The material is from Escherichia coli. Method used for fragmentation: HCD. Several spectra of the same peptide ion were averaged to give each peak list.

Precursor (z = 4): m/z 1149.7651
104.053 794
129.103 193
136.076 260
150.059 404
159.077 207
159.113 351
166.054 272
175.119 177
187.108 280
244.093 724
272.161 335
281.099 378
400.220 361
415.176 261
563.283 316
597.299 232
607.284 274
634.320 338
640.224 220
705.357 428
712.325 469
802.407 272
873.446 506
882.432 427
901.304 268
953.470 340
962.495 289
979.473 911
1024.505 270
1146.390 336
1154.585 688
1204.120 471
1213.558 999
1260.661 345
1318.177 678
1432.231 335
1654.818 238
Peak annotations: 150.059 [y1], 281.099 [y2], 640.224 [y7], 901.304 [y10], 1146.390 [y13], 159.077 [b2], 272.161 [b3], 400.220 [b4], 563.283 [b5], 634.320 [b6], 705.357 [b7], 962.495 [b10], 873.446 [b9-H2O], 159.113 [int. SV-CO], 187.108 [int. SV], 597.299 [int. PKNDAA], 104.053 [imm(M)], 136.076 [imm(Y)]
Putative peptide: SALQYAASVAGLMITTEC(cam)MVTDLPKNDAADLGAAGGMGGM(ox)GGMGGMM, about even, 60% or SALQYAASVAGLMITTEC(cam)MVTDLPKNDAADLGAAGGM(ox)GGMGGMGGMM, less likely, 10% or SALQYAASVAGLMITTEC(cam)MVTDLPKNDAADLGAAGGMGGMGGM(ox)GGMM, less likely, 5%